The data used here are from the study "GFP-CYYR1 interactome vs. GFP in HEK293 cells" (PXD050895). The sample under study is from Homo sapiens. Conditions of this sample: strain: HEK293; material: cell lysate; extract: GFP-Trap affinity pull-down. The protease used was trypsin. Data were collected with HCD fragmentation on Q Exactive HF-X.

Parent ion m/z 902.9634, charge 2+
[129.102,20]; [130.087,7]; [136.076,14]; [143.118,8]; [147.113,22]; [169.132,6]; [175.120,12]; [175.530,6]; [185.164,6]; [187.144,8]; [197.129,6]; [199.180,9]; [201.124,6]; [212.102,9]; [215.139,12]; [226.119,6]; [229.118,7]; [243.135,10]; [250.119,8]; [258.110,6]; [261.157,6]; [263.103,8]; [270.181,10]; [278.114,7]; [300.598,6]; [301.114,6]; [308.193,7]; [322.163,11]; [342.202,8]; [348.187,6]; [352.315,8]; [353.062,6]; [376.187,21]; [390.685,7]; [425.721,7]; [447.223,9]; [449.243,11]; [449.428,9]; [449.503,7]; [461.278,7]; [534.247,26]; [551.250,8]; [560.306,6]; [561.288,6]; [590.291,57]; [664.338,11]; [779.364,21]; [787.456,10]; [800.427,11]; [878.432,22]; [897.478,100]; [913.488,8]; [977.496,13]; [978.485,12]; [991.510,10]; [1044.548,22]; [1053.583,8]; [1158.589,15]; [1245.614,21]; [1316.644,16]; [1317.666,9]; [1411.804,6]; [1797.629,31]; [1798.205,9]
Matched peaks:
- 175.120: y1
- 263.103: b2
- 342.202: internal DLL
- 376.187: b3
- 449.243: y9²⁺
- 560.306: b5
- 590.291: y6
- 800.427: y8
- 897.478: y9
- 1044.548: y10
- 1158.589: y11
- 1245.614: y12
Plausible peptides: {"FDLLASNFPPLPGSSSR": 0.99}
Modified residues: none
Explained intensity: 36%
Protein match: La-related protein 4 (LARP4, Q71RC2)
Species: Homo sapiens
Precursor neutral mass: 1803.912 Da
Stretches of unproven order: F1-D2, L4-A5, P10-L11, P12-S16